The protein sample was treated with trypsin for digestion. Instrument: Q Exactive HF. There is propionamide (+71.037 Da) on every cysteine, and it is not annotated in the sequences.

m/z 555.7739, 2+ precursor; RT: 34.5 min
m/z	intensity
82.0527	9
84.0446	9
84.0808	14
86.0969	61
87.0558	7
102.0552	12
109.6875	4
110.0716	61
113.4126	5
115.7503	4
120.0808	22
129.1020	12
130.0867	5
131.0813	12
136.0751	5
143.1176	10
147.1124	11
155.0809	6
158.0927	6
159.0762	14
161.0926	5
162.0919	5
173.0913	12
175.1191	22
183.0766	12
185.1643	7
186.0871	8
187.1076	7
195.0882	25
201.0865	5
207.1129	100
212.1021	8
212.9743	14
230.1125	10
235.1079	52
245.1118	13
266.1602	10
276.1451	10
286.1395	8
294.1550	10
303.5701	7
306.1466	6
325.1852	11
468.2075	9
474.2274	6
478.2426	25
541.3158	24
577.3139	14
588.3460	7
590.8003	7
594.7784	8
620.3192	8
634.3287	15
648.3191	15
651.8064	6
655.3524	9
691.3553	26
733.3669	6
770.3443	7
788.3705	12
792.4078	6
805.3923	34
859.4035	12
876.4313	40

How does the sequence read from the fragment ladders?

Converting the precursor at m/z 555.7739 (2+) to neutral mass gives 1109.533 Da.

Take water plus a proton (19.018) as the start and read the y series from the C-terminus:
y1 175.1191: +156.1013 = R
y? 478.2426: +303.1235 = possibly M(+15.99) + R
y? 577.3139: +99.0713 = V
y? 634.3287: +57.0148 = G
y? 691.3553: +57.0266 = G
y? 876.4313: +185.0760 = possibly A + N, or G + Q
Between the last y ion and the whole peptide (MH+): 234.11 = possibly A + Y, or F + S, or H + P

b series read N-terminus first; origin at a proton (1.007):
b2 235.1079: +234.1006 = possibly A + Y, or F + S, or H + P
b3 306.1466: +71.0387 = A
b? 805.3923: +499.2457 = a stretch of undetermined residues
Beyond the last b ion, up to the whole peptide (MH+, less water): 287.14 = possibly C(+71.04) + L/I, or M + R, or T + W

The complement of y 691.3553 lies 114.05 from b 306.1466: N
The complement of y 478.2426 lies 172.09 from b 805.3923: possibly A + T
The complement of y 175.1191 lies 131.04 from b 805.3923: M

Putting the steps together: [234.1006]ANGGV[172.09]MR. This is not a full sequence.

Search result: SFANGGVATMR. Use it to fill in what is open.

- SF: calculated 234.100, observed 234.1006
- AT: calculated 172.085, observed 172.09
Whole peptide: calculated 1109.529 Da, measured 1109.533.

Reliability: 0.99
Peak assignments:
ion	m/z
Imm-N	87.06
Imm-F	120.08
internal AT-H2O	155.08
y1-NH3	158.09
internal AT	173.09
y1	175.12
internal AN	186.09
a2	207.11
b2	235.11
b3	306.15
y4	478.24
y5	577.31
y6	634.33
y7	691.36
b9-NH3	788.37
b9	805.39
y9-NH3	859.40
y9	876.43